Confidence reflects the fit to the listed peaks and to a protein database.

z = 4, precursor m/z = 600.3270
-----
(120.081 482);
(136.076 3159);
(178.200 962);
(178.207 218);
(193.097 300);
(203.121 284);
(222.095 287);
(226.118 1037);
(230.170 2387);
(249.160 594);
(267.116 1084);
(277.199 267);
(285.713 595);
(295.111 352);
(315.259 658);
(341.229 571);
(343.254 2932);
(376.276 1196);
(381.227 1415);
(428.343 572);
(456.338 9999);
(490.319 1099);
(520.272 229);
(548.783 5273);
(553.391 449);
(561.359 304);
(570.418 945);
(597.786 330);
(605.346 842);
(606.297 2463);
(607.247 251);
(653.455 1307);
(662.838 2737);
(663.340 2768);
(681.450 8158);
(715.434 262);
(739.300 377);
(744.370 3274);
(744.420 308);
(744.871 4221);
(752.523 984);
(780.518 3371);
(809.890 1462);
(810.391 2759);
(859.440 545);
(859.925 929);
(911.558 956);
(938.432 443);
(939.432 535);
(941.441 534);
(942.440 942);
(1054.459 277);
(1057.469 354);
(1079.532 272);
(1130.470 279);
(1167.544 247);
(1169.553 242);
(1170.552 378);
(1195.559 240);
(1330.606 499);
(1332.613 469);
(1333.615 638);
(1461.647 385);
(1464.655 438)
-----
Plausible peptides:
- [TMT6plex]-LLPQVMYLDGYDRDNK[TMT6plex]	very strong, 99%
Chemical formula: C102[13C]8H174N24[15N]2O31S; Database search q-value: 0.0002; Species: Mus musculus; Observed mass: 2397.279 Da; Stretches of unproven order: Y11-D12
Ion assignments: Y immonium at 136.076, int(PQ) at 226.118, intact tag at 230.170, int(MY-28) at 267.116, int(MY) at 295.111, a1 at 315.259, b1 at 343.254, y1 at 376.276, y4^2 at 381.227, a2 at 428.343, b2 at 456.338, y2 at 490.319, y6^2 at 520.272, y7^2 at 548.783, b3 at 553.391, y8-17^2 at 597.786, y3 at 605.346, y8^2 at 606.297, a4 at 653.455, y9^2 at 662.838, y9^2 13C at 663.340, b4 at 681.450, y10^2 at 744.370, y4-17 at 744.420, y10^2 13C at 744.871, a5 at 752.523, b5 at 780.518, y11^2 at 809.890, y11^2 13C at 810.391, b6 at 911.558, y7-17 at 1079.532

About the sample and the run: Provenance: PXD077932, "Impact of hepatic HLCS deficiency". In terms of species, the sample is from Mus musculus. Protease used: trypsin. Peptides were fragmented with HCD and the spectra were recorded on Orbitrap Fusion Lumos.